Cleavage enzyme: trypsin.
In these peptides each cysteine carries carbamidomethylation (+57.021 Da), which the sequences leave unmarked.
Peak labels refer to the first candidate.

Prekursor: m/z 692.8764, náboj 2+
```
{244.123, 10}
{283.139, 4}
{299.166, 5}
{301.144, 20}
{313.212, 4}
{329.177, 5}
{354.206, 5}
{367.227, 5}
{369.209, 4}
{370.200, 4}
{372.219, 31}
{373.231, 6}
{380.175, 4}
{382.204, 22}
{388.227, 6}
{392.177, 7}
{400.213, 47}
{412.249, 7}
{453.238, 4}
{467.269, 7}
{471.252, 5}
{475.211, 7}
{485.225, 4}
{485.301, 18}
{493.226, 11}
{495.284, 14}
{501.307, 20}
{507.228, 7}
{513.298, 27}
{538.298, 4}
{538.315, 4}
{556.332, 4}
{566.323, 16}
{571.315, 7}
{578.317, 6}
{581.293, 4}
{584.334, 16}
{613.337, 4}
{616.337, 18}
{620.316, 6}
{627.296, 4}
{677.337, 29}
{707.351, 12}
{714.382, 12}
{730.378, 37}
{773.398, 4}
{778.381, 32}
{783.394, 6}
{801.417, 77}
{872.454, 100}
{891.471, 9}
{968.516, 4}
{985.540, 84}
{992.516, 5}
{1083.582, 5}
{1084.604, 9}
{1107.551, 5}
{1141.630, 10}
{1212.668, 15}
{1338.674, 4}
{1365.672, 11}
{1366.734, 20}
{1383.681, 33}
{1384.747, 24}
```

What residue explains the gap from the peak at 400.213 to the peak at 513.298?
Difference 113.085, in line with leucine or isoleucine (L/I) (residue mass 113.084).

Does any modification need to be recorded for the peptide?
No modifications to list.

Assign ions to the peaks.
y3 +NVR (388.227) | y4 +I (501.307) | y5 +D (616.337) | y6 +N (730.378) | y7 +A (801.417) | y8 +A (872.454) | y9 +L (985.540) | y10 +V (1084.604) | y11 +G (1141.630) | y11^2 (571.315) | y12 +A (1212.668) | b3 +TAA (244.123) | b4 +G (301.144) | b5 +V (400.213) | b6 +L (513.298) | b7 +A (584.334) | y7-H2O (783.394) | y9-NH3 (968.516) | b4-H2O (283.139) | b5-H2O (382.204) | b6-H2O (495.284) | b7-H2O (566.323) | a5 (372.219) | a6 (485.301) | precursor (1384.747)

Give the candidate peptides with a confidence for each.
- TAAGVLAANDINVR (confidence 0.99)
Likely co-fragmented peptide: LYDTLTGIQM(ox)GR [z=2] - b3 (392.177) | b4 (493.226) | y4 (507.228) | y5 (620.316) | y6 (677.337) | b6 (707.351) | y7 (778.381) | y8 (891.471) | y9 (992.516)